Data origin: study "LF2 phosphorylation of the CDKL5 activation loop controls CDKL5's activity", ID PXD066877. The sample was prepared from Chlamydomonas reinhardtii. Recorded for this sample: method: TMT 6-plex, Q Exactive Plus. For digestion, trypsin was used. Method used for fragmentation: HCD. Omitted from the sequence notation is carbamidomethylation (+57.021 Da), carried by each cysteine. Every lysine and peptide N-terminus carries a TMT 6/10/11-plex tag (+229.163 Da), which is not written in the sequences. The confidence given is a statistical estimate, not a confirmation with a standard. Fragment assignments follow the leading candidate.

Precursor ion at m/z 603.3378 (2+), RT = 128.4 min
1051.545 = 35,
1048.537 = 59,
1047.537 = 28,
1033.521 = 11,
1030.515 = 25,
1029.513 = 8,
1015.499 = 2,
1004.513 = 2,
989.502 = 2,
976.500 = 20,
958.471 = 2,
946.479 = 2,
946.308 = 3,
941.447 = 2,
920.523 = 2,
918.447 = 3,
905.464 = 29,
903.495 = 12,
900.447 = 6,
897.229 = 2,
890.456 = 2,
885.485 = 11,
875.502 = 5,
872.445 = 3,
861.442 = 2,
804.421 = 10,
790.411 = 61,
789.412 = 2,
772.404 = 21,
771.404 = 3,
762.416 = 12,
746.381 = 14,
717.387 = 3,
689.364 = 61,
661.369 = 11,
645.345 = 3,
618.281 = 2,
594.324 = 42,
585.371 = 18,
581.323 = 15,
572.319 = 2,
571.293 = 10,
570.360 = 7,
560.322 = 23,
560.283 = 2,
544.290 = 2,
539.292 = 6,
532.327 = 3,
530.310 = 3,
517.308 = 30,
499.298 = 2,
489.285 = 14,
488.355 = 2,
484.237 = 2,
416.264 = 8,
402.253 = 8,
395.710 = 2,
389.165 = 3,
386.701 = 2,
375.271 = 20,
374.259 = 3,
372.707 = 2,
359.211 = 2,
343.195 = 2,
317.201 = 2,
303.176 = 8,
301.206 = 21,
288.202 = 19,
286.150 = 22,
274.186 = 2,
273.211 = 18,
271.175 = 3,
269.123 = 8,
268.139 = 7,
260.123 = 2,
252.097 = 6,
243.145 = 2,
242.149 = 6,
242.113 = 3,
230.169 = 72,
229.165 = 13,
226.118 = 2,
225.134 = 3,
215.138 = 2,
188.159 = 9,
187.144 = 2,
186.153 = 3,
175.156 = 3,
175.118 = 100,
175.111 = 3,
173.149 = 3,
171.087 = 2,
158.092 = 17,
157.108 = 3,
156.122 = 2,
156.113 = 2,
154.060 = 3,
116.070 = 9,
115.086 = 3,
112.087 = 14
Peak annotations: 112.087 immonium R-NH3, 157.108 y_1-H2O, 158.092 y_1-NH3, 175.118 y_1, 187.144 internal-TI-CO, 215.138 internal-TI, 230.169 cleaved tag, 242.113 internal-TSA-H2O, 242.149 internal-IQ, 260.123 internal-TSA, 273.211 a_1, 286.150 y_2-NH3, 301.206 b_1, 303.176 y_2, 343.195 internal-TIQ, 374.259 a_2, 389.165 internal-TSAE, 402.253 b_2, 416.264 y_3, 489.285 b_3, 499.298 y_4-H2O, 517.308 y_4, 532.327 a_4, 560.322 b_4, 661.369 a_5, 689.364 b_5, 717.387 y_6, 762.416 a_6, 772.404 b_6-H2O, 790.411 b_6, 804.421 y_7, 875.502 a_7, 885.485 b_7-H2O, 903.495 b_7, 905.464 y_8
Putative IDs: {"ATSAETIQR": "99%"}
Modified residues: only the fixed ones
Chemical formula: C47[13C]4H89N14[15N]O18
Monoisotopic mass: 1204.6615 Da
Precursor error: -0.3 ppm
Bond coverage: 8 of 8
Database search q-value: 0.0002
Residues the ladder does not order: none